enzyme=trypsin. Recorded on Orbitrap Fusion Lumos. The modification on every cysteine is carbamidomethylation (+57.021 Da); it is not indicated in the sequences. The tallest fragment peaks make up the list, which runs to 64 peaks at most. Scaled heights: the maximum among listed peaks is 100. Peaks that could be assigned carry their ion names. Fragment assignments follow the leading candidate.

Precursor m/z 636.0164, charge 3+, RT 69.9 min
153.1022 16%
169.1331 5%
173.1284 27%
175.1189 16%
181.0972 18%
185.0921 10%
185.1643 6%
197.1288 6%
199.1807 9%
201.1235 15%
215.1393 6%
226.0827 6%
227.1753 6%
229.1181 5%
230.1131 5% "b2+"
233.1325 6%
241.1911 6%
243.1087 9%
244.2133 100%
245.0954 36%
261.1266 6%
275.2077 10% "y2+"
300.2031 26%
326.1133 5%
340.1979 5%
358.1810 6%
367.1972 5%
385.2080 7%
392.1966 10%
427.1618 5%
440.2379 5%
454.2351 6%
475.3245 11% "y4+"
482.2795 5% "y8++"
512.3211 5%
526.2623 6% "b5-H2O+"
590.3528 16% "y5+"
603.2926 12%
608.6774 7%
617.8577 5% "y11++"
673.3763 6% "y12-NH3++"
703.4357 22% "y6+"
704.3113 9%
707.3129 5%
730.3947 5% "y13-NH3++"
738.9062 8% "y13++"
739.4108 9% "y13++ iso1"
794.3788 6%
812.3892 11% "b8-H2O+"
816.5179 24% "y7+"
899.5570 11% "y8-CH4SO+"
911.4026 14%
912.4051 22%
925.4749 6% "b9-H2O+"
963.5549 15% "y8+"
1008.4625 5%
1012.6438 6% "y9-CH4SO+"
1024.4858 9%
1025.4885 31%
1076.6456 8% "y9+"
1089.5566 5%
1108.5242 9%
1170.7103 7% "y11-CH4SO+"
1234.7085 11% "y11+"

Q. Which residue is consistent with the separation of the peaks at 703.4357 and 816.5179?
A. Gap: 113.0822 | Match: leucine or isoleucine (L/I) | Residue mass: 113.0841

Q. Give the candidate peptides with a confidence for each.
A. {"QTSINQGTLM[Oxidation]LLDSLKK": "near certain, 99%"}